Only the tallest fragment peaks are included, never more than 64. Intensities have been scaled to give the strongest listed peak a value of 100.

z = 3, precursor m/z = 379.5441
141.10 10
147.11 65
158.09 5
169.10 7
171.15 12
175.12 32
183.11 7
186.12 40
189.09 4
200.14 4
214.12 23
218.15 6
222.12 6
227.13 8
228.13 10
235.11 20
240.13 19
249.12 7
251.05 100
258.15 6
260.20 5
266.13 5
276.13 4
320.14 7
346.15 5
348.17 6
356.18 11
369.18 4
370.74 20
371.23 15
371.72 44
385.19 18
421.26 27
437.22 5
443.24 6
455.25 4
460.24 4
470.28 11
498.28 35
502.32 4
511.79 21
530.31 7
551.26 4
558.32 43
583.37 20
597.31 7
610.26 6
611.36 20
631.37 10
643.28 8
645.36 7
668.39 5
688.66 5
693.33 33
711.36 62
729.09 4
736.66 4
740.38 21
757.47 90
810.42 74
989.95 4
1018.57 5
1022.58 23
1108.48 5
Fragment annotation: 147.11 = y1, 218.15 = y2, 597.31 = y5, 711.36 = y6, 356.18 = y6++, 810.42 = y7, 455.25 = y8++, 228.13 = b2, 460.24 = b8++, 200.14 = a2
Ranked matches: {"INVVNNHQAK": 0.98}
PTMs: none
Formula: C48H81N17O15
Calculated mass: 1135.6098 Da
Precursor mass error: +0.6 ppm
Explained intensity: 22%
Protein: Polymerase delta-interacting protein 3 (Poldip3, Q8BG81)
Protein positions: 169-178
Order not shown by the fragments: I1-N2, N6-Q8

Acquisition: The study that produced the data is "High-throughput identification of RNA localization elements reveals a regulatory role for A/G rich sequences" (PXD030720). Sample origin: Mus musculus. Desthiobiotinylated in vitro transcribed RNA probes on streptavidin beads incubated with differentiated CAD or N2a cell lysate; eluates TCA-precipitated, microwave-assisted trypsin digestion; nanoAcquity UPLC with Q Exactive, HCD; MaxQuant label-free. Conditions of this sample: material: RNA pull-down eluate from differentiated neuronal cell lysate; extract: desthiobiotinylated RNA affinity purification. The protein sample was treated with trypsin for digestion. Which instrument? Q Exactive HF. Charge deconvolution was applied to those fragments whose charge was readable.